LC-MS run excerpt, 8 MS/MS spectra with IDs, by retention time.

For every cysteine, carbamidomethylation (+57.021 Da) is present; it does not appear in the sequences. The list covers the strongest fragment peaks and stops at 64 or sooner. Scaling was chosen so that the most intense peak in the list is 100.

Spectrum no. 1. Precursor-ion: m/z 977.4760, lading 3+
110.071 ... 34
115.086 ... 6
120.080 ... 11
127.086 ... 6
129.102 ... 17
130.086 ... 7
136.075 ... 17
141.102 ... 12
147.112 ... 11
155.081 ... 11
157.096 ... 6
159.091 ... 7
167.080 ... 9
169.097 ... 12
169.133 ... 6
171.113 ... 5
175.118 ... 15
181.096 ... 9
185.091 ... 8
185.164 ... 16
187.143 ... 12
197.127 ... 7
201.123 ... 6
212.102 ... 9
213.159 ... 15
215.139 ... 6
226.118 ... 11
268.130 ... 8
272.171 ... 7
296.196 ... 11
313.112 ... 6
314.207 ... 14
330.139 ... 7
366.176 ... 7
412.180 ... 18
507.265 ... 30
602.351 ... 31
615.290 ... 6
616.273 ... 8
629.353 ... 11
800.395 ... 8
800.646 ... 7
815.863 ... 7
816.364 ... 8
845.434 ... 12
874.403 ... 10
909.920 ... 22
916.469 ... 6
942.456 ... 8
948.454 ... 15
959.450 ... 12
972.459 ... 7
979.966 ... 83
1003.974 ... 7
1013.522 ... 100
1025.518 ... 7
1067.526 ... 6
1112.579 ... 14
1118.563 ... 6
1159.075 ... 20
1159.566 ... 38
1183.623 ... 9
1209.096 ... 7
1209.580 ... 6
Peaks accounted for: y1 at 147.112, y6 at 602.351, y9 at 845.434, y10 at 916.469, y11 at 1013.522, y11++ at 507.265, y12 at 1112.579, y13 at 1183.623, b2 at 213.159, b3 at 314.207, b6 at 629.353, b10 at 1025.518, y1-H2O at 129.102, y1-NH3 at 130.086, y2-NH3 at 201.123, y21-H2O++ at 979.966, b3-H2O at 296.196, a2 at 185.164, internal-PA-CO at 141.102, internal-PS-CO at 157.096, internal-PS-H2O at 167.080, internal-PA at 169.097, internal-VP-CO at 169.133, internal-VA at 171.113, internal-PS at 185.091, internal-TI-CO at 187.143, internal-VP at 197.127, internal-PN at 212.102, internal-TI at 215.139, internal-PAG at 226.118, internal-PAGAD at 412.180
Leading candidate: IVTISDPNNAGCSATM[+15.9949]VAVPAGADPSTVAK
P(correct): 0.90
Modified residues: oxidation on M16 | Calculated monoisotopic mass: 2929.4161 Da | Precursor error: -3.4 ppm | Protein match: AT-rich interactive domain-containing protein 2 (ARID2, Q68CP9) | Residues: 1538-1567 | Measured neutral mass: 2929.406 Da

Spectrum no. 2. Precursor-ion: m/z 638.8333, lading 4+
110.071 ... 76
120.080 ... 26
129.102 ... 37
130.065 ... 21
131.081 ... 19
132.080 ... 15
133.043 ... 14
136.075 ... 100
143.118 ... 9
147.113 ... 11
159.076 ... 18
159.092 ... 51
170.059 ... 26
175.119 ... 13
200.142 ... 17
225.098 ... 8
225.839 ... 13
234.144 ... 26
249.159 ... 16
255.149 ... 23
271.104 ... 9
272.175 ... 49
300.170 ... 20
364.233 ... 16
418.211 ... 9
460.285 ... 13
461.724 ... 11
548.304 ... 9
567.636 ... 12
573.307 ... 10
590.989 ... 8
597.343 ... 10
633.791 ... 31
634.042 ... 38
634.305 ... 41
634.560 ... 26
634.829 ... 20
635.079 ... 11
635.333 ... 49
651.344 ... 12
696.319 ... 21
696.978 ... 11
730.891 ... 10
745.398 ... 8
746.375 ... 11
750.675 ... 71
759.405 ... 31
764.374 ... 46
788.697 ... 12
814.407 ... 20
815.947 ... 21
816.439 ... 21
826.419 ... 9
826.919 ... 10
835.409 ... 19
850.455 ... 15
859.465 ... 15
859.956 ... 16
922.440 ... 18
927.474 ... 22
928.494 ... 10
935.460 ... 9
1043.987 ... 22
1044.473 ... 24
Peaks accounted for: y1 at 147.113, y2 at 234.144, y5 at 548.304, y6 at 635.333, y7 at 764.374, y8 at 835.409, y8++ at 418.211, y9 at 922.440, y9++ at 461.724, b3 at 364.233, b6 at 651.344, b7 at 814.407, b12++ at 730.891, b13++ at 759.405, b14++ at 815.947, b15++ at 859.465, b15+++ at 573.307, y1-H2O at 129.102, y7-H2O at 746.375, b15-H2O++ at 850.455, Imm-H at 110.071, Imm-Y at 136.075
Leading candidate: LLHSEAYLKYIEGLSAESNSISK
P(correct): 0.99
Modified residues: none | Calculated monoisotopic mass: 2551.3170 Da | Precursor error: -5.0 ppm | Protein match: Protein polybromo-1 (PBRM1, Q86U86) | Residues: 1604-1626 | Measured neutral mass: 2551.304 Da

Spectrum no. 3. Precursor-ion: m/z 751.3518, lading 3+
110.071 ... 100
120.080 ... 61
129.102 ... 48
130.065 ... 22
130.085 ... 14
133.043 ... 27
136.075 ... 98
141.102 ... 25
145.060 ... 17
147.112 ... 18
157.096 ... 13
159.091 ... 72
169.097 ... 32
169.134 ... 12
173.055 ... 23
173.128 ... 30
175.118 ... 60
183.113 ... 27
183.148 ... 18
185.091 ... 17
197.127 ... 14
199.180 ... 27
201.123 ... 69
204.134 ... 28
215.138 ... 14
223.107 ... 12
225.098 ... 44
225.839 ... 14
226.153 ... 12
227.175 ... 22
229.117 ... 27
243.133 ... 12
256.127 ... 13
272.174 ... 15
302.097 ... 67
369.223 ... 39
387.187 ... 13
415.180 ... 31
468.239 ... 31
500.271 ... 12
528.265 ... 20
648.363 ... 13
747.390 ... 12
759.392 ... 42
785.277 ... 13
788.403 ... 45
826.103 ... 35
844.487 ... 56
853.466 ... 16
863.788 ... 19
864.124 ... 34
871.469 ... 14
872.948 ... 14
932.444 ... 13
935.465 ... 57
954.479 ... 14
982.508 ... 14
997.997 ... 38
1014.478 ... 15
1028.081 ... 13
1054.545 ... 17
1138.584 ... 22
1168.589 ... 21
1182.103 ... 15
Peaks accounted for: y1 at 175.118, y2 at 272.174, y3 at 369.223, y7 at 853.466, y8 at 982.508, y9 at 1168.589, y17++ at 1014.478, b2 at 225.098, Imm-H at 110.071, Imm-F at 120.080, Imm-W at 159.091
Leading candidate: SHEGTSGEWIWESLFHPPR
P(correct): 0.90
Modified residues: none | Calculated monoisotopic mass: 2251.0447 Da | Precursor error: -4.9 ppm | Protein match: AT-rich interactive domain-containing protein 2 (ARID2, Q68CP9) | Residues: 256-274 | Measured neutral mass: 2251.034 Da

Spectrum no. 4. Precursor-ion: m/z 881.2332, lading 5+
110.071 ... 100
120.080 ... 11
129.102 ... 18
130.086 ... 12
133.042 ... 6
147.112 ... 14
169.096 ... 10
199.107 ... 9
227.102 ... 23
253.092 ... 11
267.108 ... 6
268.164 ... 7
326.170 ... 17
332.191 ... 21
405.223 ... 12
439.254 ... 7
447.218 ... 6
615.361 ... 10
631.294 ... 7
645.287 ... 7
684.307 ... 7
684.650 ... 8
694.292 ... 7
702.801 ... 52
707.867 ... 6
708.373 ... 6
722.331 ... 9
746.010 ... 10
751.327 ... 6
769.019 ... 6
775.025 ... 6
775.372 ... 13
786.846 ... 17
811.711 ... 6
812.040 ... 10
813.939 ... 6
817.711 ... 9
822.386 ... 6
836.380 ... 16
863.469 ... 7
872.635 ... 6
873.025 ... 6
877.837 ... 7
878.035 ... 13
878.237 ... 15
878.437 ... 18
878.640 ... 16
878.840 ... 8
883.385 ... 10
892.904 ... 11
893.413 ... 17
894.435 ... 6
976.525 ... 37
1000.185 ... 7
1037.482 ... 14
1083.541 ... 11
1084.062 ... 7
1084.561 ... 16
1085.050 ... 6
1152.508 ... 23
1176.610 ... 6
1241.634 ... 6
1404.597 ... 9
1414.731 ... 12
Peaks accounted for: y1 at 147.112, y3 at 332.191, y4 at 447.218, y12 at 1414.731, y12++ at 707.867, y14++ at 813.939, y17++ at 976.525, y19++ at 1084.062, y21++ at 1176.610, y27+++ at 1000.185, b3 at 405.223, b5 at 615.361, b8 at 1037.482, b9 at 1152.508, b10++ at 645.287, b11 at 1404.597, b11++ at 702.801, b12++ at 751.327, b13++ at 786.846, b14++ at 836.380, b18+++ at 722.331, b19+++ at 746.010, b20+++ at 775.025, b21+++ at 817.711, y1-H2O at 129.102, y1-NH3 at 130.086, b11-NH3++ at 694.292, precursor-NH3^5 at 877.837, internal-PA at 169.096, internal-PE-CO at 199.107, internal-PE at 227.102, internal-DH at 253.092, internal-HE at 267.108, internal-PAV at 268.164, internal-PEV at 326.170, internal-PEVL at 439.254, Imm-H at 110.071, Imm-F at 120.080, Imm-C(cam) at 133.042, y12++ isotope at 708.373, precursor-NH3^5 isotope at 878.035, precursor-NH3^5 2nd isotope at 878.237, precursor-NH3^5 3rd isotope at 878.437, y19++ isotope at 1084.561
Leading candidate: RTFPLCFDDHDPAVIHENASQPEVLVPIRLDMEIDGQK
P(correct): 0.99
Modified residues: only the fixed ones | Calculated monoisotopic mass: 4401.1522 Da | Precursor error: -5.1 ppm | Protein match: SWI/SNF-related matrix-associated actin-dependent regulator of chromatin subfamily B member 1 (SMARCB1, Q12824) | Residues: 162-199 | Measured neutral mass: 4401.130 Da

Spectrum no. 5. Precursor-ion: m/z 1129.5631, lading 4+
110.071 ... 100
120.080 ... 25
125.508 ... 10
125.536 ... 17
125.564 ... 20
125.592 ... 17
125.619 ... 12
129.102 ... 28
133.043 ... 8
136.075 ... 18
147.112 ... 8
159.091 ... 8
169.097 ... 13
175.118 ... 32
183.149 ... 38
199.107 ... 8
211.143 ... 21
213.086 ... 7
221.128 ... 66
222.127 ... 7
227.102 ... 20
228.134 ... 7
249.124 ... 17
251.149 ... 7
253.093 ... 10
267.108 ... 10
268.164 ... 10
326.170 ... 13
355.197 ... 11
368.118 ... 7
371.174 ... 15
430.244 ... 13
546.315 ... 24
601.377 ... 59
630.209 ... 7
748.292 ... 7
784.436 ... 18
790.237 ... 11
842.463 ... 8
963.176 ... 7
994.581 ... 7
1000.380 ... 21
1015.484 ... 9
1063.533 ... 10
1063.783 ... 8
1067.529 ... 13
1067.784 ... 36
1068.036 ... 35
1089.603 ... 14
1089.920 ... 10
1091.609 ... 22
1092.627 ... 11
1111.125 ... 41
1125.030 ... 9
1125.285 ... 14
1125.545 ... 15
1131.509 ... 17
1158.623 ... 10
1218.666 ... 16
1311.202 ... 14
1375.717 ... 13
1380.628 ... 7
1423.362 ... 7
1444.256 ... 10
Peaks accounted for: y1 at 175.118, y5 at 601.377, y14++ at 842.463, y19++ at 1111.125, y21++ at 1218.666, y23++ at 1311.202, y24++ at 1375.717, y25++ at 1444.256, y25+++ at 963.176, y29+++ at 1089.920, y37++++ at 1067.529, b2 at 249.124, a2 at 221.128, internal-PAV at 268.164, internal-PEV at 326.170, internal-DDH at 368.118, internal-PLC at 371.174, internal-PLCFDD at 748.292, Imm-H at 110.071, Imm-F at 120.080, Imm-C(cam) at 133.043, y37++++ isotope at 1067.784, y37++++ 2nd isotope at 1068.036
Leading candidate: TFPLCFDDHDPAVIHENASQPEVLVPIRLDMEIDGQKLR
P(correct): 0.90
Modified residues: only the fixed ones | Calculated monoisotopic mass: 4514.2363 Da | Precursor error: -2.9 ppm | Protein match: SWI/SNF-related matrix-associated actin-dependent regulator of chromatin subfamily B member 1 (SMARCB1, Q12824) | Residues: 163-201 | Measured neutral mass: 4514.223 Da

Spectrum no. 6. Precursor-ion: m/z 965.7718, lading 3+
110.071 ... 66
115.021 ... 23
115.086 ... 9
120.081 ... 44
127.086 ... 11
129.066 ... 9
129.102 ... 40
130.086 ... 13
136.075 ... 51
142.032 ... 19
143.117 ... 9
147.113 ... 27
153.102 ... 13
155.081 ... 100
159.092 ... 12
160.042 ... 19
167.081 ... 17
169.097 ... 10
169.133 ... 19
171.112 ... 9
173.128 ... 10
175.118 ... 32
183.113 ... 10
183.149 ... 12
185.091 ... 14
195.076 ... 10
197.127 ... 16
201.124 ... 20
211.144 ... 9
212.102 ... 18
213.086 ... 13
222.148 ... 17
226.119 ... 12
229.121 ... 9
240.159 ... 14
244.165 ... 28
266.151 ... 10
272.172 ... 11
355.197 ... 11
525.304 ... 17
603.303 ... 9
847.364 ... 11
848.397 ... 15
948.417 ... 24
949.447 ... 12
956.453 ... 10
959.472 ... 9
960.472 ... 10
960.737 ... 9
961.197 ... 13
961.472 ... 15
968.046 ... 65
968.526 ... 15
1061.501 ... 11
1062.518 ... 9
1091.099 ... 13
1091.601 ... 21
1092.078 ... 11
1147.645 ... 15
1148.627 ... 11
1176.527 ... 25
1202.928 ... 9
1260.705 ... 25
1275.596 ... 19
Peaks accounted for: y1 at 147.113, y2 at 244.165, y5 at 603.303, y7 at 847.364, y8 at 948.417, y9 at 1061.501, y10 at 1176.527, y11 at 1275.596, y1-H2O at 129.102, y1-NH3 at 130.086, y3-H2O at 355.197, b2-CH4SO at 155.081, b3-CH4SO at 212.102, b6-CH4SO at 525.304, Imm-F at 120.081
Leading candidate: AM[+15.9949]GISIPSPVM[+15.9949]ENNFVDLTEDTEEPK
P(correct): 0.90
Modified residues: oxidation on M2 and oxidation on M11 | Calculated monoisotopic mass: 2894.3202 Da | Precursor error: -9.2 ppm | Protein match: Bromodomain-containing protein 7 (BRD7, Q9NPI1) | Residues: 614-639 | Measured neutral mass: 2894.294 Da

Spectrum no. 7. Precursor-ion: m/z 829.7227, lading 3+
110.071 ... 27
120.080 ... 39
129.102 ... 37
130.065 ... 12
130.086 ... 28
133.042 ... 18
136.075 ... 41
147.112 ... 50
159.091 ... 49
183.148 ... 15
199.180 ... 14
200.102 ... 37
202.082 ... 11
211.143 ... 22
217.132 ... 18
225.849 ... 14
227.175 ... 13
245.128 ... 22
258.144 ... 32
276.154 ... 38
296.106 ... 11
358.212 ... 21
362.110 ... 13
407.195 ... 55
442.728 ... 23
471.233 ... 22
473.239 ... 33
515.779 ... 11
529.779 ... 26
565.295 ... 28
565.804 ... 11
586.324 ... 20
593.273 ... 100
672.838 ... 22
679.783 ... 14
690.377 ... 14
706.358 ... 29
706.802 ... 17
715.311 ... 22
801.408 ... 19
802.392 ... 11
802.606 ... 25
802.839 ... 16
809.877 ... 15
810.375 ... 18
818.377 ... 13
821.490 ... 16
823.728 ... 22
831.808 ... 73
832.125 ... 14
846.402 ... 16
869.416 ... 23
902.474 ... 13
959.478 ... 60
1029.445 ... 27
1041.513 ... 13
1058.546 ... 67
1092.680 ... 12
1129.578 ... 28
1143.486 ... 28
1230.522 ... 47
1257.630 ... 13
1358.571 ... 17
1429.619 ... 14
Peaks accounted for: y1 at 147.112, y2 at 276.154, y3 at 407.195, y4 at 593.273, y5 at 706.358, y6 at 869.416, y7 at 1029.445, y8 at 1143.486, y9 at 1230.522, y10 at 1358.571, y10++ at 679.783, y11 at 1429.619, y11++ at 715.311, b2 at 211.143, b3 at 358.212, b5 at 586.324, b7 at 801.408, b9 at 959.478, b10 at 1058.546, b11 at 1129.578, b12 at 1257.630, y1-H2O at 129.102, y1-NH3 at 130.086, y2-H2O at 258.144, y2-NH3++ at 130.065, y11-NH3++ at 706.802, b10-NH3 at 1041.513, a2 at 183.148, precursor-H2O+++ at 823.728, internal-AQ at 200.102, internal-SN at 202.082, internal-PF-CO at 217.132, internal-PF at 245.128, internal-SNC at 362.110, internal-PFLD at 473.239, Imm-F at 120.080, Imm-C(cam) at 133.042, Imm-Y at 136.075, Imm-W at 159.091
Leading candidate: LPFLDSQTGVAQSNCYIWMEK
P(correct): 0.98
Modified residues: only the fixed ones | Calculated monoisotopic mass: 2486.1610 Da | Precursor error: -5.9 ppm | Protein match: Zinc finger protein ubi-d4 (DPF2, Q92785) | Residues: 39-59 | Measured neutral mass: 2486.146 Da

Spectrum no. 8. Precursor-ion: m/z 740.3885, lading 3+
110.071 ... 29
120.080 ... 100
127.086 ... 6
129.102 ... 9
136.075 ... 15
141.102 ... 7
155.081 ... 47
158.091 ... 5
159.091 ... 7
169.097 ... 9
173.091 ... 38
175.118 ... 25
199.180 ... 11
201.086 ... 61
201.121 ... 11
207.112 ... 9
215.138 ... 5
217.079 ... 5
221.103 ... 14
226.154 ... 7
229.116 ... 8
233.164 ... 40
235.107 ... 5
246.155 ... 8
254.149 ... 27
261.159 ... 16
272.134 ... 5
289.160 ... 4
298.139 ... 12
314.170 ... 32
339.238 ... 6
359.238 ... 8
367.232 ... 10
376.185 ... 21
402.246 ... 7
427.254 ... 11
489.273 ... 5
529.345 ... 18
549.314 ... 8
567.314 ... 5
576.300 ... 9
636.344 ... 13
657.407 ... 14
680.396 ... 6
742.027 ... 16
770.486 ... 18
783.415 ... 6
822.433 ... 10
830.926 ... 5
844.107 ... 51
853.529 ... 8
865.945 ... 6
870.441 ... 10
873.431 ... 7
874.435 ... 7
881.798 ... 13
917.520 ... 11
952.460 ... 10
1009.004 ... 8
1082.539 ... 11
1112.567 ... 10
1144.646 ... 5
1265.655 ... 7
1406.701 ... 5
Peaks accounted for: y1 at 175.118, y2 at 246.155, y3 at 359.238, y5 at 529.345, y6 at 657.407, y7 at 770.486, y8 at 917.520, y10 at 1144.646, y15++ at 822.433, y16++ at 865.945, b2 at 261.159, b3 at 376.185, b4 at 489.273, b5 at 576.300, b8 at 873.431, y1-NH3 at 158.091, a2 at 233.164, internal-PAE at 298.139, Imm-F at 120.080, b8 isotope at 874.435
Leading candidate: FIDISPAEMANLM[+15.9949]LQGLLAR
P(correct): 0.99
Modified residues: oxidation on M13 | Calculated monoisotopic mass: 2218.1490 Da | Precursor error: -2.4 ppm | Protein match: Chromatin-remodeling ATPase INO80 (INO80, Q9ULG1) | Residues: 893-912 | Measured neutral mass: 2218.144 Da

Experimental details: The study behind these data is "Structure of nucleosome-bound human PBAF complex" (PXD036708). Organism: Homo sapiens. Structural study of the recombinant 13-subunit human PBAF chromatin remodeling complex bound to an in vitro acetylated nucleosome in the ADP-BeF3 state. Cross-linking mass spectrometry of the PBAF-nucleosome complex supported cryo-EM model building; the three runs are repeat injections of one cross-linked sample. Recorded for this sample: strain: Expi293F; material: purified recombinant PBAF complex bound to acetylated nucleosome; treatment: DSS cross-linking with ADP-BeF3. The digestion used trypsin. Instrument: Q Exactive; fragmentation: HCD.